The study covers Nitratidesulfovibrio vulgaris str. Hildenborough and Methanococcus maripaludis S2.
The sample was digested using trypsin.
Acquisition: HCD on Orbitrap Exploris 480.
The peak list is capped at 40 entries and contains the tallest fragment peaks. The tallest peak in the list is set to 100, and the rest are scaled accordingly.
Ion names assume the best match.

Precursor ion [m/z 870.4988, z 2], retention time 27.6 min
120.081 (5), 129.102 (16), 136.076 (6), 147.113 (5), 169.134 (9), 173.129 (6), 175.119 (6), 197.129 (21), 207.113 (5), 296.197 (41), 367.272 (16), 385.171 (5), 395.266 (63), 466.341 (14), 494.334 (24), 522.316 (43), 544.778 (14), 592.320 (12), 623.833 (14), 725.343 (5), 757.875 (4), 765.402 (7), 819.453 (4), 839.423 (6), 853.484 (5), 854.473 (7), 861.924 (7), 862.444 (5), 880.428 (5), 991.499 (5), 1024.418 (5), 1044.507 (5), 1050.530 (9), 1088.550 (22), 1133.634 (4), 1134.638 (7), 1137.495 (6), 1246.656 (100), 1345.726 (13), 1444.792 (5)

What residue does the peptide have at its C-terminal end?
Arginine, symbol R.

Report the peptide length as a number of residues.
16 residues long.

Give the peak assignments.
175.119 = y1, 522.316 = y4, 765.402 = y6, 880.428 = y7, 1050.530 = y9, 1246.656 = y11, 623.833 = y11^2, 1345.726 = y12, 1444.792 = y13, 197.129 = b2, 296.197 = b3, 395.266 = b4, 494.334 = b5, 169.134 = a2, 367.272 = a4, 466.341 = a5

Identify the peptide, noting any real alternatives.
VPVVVPVGIDQDPHIR
Estimated confidence: confident
Runners-up: none found

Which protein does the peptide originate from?
Tryptophan--tRNA ligase (trpS, Q6LWW2, Methanococcus maripaludis), residues 199 to 214.

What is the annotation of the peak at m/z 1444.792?
The peak at m/z 1444.792 comes from y13, that is, the last 13 residues (VVPVGIDQDPHIR), charge 1+.

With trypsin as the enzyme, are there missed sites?
The peptide contains none.

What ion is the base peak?
Assignment for m/z 1246.656: y11, i.e. the last 11 residues (PVGIDQDPHIR), charge 1+.